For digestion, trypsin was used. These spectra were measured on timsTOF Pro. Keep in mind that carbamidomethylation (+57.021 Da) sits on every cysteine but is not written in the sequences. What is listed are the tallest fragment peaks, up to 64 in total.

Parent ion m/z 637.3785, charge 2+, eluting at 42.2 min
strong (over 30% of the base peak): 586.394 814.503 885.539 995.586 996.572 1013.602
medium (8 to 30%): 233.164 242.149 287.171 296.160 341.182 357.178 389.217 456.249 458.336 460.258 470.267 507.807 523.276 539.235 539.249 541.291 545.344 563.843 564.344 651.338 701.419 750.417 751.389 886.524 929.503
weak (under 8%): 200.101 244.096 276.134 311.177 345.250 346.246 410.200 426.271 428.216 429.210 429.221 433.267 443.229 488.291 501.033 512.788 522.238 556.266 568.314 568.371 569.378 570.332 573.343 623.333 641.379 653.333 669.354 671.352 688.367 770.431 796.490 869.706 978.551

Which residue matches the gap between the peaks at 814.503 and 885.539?
The spacing comes out at 71.036. That corresponds to alanine (A), residue mass 71.037.

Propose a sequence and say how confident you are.
FLQALDQLVVK (confidence 0.99)

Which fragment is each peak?
345.250 (y3); 458.336 (y4); 586.394 (y5); 701.419 (y6); 814.503 (y7); 885.539 (y8); 1013.602 (y9); 563.843 (y10++); 389.217 (b3); 460.258 (b4); 573.343 (b5); 688.367 (b6); 929.503 (b8); 796.490 (y7-H2O); 995.586 (y9-H2O); 996.572 (y9-NH3); 443.229 (b4-NH3); 671.352 (b6-NH3); 233.164 (a2); 545.344 (a5); 242.149 (internal LQ); 357.178 (internal LDQ); 426.271 (internal LQAL); 428.216 (internal QALD); 456.249 (internal DQLV); 564.344 (y10++ iso1)